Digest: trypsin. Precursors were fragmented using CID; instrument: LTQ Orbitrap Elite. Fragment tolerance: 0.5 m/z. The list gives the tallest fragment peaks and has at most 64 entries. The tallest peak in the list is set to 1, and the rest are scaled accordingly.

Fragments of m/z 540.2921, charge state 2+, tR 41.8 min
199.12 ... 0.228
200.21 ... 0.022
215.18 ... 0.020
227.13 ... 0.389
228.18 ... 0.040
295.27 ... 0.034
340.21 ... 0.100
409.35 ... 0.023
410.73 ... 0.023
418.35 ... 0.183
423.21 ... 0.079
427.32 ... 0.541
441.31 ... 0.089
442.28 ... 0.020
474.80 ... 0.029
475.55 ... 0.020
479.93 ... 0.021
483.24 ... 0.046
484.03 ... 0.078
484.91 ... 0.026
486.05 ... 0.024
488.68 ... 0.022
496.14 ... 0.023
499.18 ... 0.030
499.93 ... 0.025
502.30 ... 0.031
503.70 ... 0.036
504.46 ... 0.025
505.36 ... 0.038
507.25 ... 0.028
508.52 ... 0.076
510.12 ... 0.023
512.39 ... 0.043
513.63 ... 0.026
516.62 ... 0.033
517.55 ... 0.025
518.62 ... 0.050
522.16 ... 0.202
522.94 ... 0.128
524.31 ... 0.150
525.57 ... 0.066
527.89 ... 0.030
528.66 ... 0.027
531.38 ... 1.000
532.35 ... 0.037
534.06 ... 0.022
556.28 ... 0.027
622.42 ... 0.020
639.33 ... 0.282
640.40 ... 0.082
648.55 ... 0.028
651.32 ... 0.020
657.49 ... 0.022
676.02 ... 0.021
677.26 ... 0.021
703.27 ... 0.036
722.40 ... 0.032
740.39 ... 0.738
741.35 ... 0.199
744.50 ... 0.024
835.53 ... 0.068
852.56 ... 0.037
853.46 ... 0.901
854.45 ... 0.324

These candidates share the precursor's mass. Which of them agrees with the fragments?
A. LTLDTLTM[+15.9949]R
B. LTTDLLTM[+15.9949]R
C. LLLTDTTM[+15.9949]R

Candidate C: LLLTDTTM[+15.9949]R. b and y ion matches: 4 for A, 4 for B and 12 for C.

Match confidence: 0.99
Ions assigned:
- 423.21: y(3)
- 524.31: y(4)
- 639.33: y(5)
- 740.39: y(6)
- 853.46: y(7)
- 427.32: y(7)^2+
- 227.13: b(2)
- 340.21: b(3)
- 441.31: b(4)
- 556.28: b(5)
- 657.49: b(6)
- 507.25: y(4)-NH3
- 722.40: y(6)-H2O
- 418.35: y(7)-H2O^2+
- 199.12: a(2)
- 531.38: p-H2O^2+
- 442.28: b(4) iso1
- 640.40: y(5) iso1
- 741.35: y(6) iso1
- 854.45: y(7) iso1